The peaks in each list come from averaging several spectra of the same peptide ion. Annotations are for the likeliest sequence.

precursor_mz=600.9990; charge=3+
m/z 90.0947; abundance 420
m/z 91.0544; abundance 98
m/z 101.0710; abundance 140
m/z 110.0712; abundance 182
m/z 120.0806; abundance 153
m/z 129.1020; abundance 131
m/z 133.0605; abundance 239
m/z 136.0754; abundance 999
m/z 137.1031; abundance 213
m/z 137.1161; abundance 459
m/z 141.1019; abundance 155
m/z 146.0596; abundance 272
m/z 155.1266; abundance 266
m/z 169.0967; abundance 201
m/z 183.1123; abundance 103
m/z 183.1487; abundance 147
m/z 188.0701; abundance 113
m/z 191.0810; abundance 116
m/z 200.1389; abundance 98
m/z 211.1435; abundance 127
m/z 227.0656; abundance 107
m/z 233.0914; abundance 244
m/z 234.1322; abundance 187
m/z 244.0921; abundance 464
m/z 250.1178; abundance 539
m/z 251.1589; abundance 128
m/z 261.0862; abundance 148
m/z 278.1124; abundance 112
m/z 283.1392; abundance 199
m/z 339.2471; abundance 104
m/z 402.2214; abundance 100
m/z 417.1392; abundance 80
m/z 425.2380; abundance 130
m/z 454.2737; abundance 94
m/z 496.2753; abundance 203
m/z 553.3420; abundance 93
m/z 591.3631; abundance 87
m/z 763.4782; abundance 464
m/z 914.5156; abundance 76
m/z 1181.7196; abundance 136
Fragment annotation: {"155.1266": "y1+", "339.2471": "y3+", "454.2737": "y4+", "553.3420": "y5+", "763.4782": "y7+", "1181.7196": "y11+", "591.3631": "y11++", "278.1124": "b2+", "137.1161": "y1-H2O+", "261.0862": "b2-NH3+", "250.1178": "a2+", "283.1392": "internal PAN", "425.2380": "internal PIVD", "496.2753": "internal PIVDA", "101.0710": "imm Q", "136.0754": "imm Y"}
Putative peptide: NYDQVPANK[Label:13C(6)15N(2)]PIVDAIK[Label:13C(6)15N(2)]
Confidence in the match: 0.90
Mods: a heavy SILAC label on K9 and a heavy SILAC label on K16
Chemical formula: C68[13C]12H129N17[15N]4O25
Calculated monoisotopic mass: 1799.9752 Da
Matched intensity: 50%
Bond coverage: 7 of 15
Protein match: Leu/Ile/Val-binding protein (livJ, P0AD96)
Residues: 274-289
Protein's organism: Escherichia coli
Order taken from the database: N1-Y2, D3-V5, P6-K9, P10-I11, A14-I15

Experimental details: The sample under study is from Escherichia coli. Fragmentation was carried out by HCD.